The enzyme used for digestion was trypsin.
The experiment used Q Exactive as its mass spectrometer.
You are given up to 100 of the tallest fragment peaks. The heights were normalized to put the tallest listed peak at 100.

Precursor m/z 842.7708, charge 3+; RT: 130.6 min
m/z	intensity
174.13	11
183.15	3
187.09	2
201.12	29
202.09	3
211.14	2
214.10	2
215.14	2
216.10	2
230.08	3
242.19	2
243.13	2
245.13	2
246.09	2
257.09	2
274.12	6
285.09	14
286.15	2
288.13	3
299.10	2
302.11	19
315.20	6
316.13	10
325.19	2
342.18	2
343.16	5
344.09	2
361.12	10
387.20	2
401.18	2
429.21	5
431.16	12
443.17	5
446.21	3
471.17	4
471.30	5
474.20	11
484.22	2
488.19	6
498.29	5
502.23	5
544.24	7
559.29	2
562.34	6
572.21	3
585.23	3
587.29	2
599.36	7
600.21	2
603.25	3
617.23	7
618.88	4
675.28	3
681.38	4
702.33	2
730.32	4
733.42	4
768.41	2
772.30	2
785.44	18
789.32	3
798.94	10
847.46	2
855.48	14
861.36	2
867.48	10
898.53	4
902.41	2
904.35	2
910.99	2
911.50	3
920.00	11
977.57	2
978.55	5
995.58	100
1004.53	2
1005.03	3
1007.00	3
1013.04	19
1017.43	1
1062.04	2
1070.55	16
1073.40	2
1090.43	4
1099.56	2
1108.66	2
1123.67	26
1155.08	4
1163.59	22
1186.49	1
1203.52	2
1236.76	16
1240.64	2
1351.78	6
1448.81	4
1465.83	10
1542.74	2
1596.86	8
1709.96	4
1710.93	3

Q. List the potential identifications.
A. TVWDWELMNDIKPIWQRPAK 0.99

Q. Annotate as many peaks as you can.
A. 315.20 = y3 +PAK | 471.30 = y4 +R | 599.36 = y5 +Q | 785.44 = y6 +W | 898.53 = y7 +I | 995.58 = y8 +P | 498.29 = y8 2+ | 1123.67 = y9 +K | 562.34 = y9 2+ | 1236.76 = y10 +I | 618.88 = y10 2+ | 1351.78 = y11 +D | 1465.83 = y12 +N | 733.42 = y12 2+ | 1596.86 = y13 +M | 798.94 = y13 2+ | 1709.96 = y14 +L | 855.48 = y14 2+ | 920.00 = y15 2+ +E | 1013.04 = y16 2+ +W | 1070.55 = y17 2+ +D | 1163.59 = y18 2+ +W | 201.12 = b2 +TV | 387.20 = b3 +W | 502.23 = b4 +D | 1155.08 = b18 2+ | 768.41 = y6-NH3 | 978.55 = y8-NH3 | 1448.81 = y12-NH3 | 910.99 = y15-H2O 2+ | 1004.53 = y16-NH3 2+ | 1062.04 = y17-NH3 2+ | 484.22 = b4-H2O | 183.15 = internal-PI-CO | 211.14 = internal-PI | 215.14 = internal-EL-CO | 230.08 = internal-ND | 242.19 = internal-IK | 243.13 = internal-EL | 245.13 = internal-LM | 246.09 = internal-MN | 274.12 = internal-WD-CO | 286.15 = internal-VW | 288.13 = internal-WE-CO | 302.11 = internal-WD | 316.13 = internal-WE | 343.16 = internal-NDI | 361.12 = internal-MND | 401.18 = internal-VWD | 429.21 = internal-WEL | 431.16 = internal-DWE | 474.20 = internal-LMND | 488.19 = internal-WDW | 544.24 = internal-DWEL | 617.23 = internal-WDWE | 681.38 = internal-PIWQR | 911.50 = y15-H2O 2+ isotope | 1005.03 = y16-NH3 2+ isotope

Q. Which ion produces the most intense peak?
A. The signal at m/z 995.58 corresponds to y8, namely the last 8 residues (PIWQRPAK), charge 1+.